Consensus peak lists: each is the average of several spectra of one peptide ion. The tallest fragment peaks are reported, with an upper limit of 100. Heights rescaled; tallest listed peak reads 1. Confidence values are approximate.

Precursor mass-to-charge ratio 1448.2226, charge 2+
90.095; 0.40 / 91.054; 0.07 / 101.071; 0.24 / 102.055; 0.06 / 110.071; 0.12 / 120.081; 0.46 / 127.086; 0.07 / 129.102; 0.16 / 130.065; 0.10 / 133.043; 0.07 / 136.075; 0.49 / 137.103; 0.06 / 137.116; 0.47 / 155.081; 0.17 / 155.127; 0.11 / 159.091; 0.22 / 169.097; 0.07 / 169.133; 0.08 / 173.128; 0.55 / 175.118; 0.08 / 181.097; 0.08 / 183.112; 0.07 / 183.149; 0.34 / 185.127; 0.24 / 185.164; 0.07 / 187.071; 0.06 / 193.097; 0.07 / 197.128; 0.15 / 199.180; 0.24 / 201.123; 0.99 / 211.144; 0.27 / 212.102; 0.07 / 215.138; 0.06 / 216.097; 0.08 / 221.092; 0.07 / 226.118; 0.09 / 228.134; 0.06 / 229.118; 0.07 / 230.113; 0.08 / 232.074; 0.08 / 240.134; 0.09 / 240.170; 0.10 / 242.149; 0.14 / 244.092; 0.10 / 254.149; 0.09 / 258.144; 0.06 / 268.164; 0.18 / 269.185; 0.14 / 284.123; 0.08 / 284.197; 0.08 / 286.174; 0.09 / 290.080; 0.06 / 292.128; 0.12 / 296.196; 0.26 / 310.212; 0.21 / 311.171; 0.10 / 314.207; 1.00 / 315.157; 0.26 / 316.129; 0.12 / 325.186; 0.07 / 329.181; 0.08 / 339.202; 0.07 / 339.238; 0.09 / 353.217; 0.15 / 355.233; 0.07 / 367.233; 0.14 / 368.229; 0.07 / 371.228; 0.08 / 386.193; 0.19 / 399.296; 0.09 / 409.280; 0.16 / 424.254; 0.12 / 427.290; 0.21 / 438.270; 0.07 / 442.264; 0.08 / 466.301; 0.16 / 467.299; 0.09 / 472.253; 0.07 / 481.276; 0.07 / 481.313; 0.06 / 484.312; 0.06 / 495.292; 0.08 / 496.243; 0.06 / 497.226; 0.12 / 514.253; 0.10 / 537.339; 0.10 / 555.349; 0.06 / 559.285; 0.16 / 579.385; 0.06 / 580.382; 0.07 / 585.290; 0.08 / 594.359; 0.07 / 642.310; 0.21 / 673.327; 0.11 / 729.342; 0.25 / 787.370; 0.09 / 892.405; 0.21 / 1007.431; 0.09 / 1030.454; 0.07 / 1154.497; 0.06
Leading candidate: SILILGAGPIVIGQAC(+57.02)E(+57.02)FD(+57.02)YSGAQACK - 50%
What each peak is: {"b3+": 314.21, "b2+": 201.12, "a2+": 173.13, "Y immonium": 136.08, "F immonium": 120.08, "b3-H2O+": 296.20, "Q immonium": 101.07, "b4+": 427.29, "internal PIV": 310.21, "internal GPI": 268.16, "y1-H2O+": 129.10, "b4-H2O+": 409.28, "internal LGA": 242.15, "internal GPIV": 367.23, "internal AGP": 226.12, "a4+": 399.30, "internal ILG": 284.20, "internal SGA": 216.10, "internal ILGA": 355.23, "b2-H2O+": 183.11, "C(cam) immonium": 133.04, "internal AGPI": 339.20, "b6-H2O+": 579.39}

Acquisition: Derived from Escherichia coli. Fragmentation by HCD.